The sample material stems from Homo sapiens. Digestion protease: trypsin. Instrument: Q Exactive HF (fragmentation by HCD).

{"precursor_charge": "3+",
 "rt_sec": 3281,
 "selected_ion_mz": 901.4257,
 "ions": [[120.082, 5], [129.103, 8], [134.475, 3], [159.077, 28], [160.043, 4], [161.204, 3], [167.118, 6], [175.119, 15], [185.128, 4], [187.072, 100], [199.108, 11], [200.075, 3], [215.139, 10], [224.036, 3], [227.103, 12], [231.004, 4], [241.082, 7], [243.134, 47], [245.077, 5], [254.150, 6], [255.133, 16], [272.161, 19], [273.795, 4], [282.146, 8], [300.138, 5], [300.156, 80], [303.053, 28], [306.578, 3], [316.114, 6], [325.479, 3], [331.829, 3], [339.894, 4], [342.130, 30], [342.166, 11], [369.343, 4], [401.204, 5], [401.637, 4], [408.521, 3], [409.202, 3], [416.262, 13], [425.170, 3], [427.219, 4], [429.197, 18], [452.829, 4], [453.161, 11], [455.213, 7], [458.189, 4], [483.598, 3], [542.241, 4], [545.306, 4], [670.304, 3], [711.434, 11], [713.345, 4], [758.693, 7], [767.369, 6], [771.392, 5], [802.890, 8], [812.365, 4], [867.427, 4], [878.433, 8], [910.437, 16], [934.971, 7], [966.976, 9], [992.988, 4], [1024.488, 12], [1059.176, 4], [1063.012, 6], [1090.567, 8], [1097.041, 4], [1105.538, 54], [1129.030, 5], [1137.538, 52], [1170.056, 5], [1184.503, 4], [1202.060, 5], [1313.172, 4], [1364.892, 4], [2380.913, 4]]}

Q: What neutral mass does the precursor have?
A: 2701.255 Da, calculated as (m/z − 1.00728) × 3.

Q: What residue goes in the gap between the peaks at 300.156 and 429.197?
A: The match is glutamate (E): gap 129.041, residue mass 129.043.

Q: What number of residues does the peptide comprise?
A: 23 residues in total.

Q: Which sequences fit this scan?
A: DALEPEDLSQAAEQDEM(+15.99)RLELQR (high)

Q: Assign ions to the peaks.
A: 175.119 is y1, 416.262 is y3, 545.306 is y4, 1090.567 is y8, 767.369 is y12++, 802.890 is y13++, 910.437 is y15++, 966.976 is y16++, 1024.488 is y17++, 1137.538 is y19++, 1202.060 is y20++, 187.072 is b2, 300.156 is b3, 429.197 is b4, 878.433 is y15-CH4SO++, 934.971 is y16-CH4SO++, 1105.538 is y19-CH4SO++, 1129.030 is y19-NH3++, 1170.056 is y20-CH4SO++, 282.146 is b3-H2O, 159.077 is a2, 272.161 is a3, 401.204 is a4, 185.128 is int(AL), 199.108 is int(EP-CO), 215.139 is int(LE-CO), 227.103 is int(EP), 243.134 is int(LE), 245.077 is int(ED), 342.130 is int(PED), 455.213 is int(PEDL), 670.304 is int(PEDLSQ)

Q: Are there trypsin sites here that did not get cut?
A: Total missed: 1 (after R18).

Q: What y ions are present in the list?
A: y1, y3, y4, y8, y12, y13, y15, y16, y17, y19 and y20.

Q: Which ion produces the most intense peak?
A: Identity of m/z 187.072: b2 - the first 2 residues (DA), charge 1+.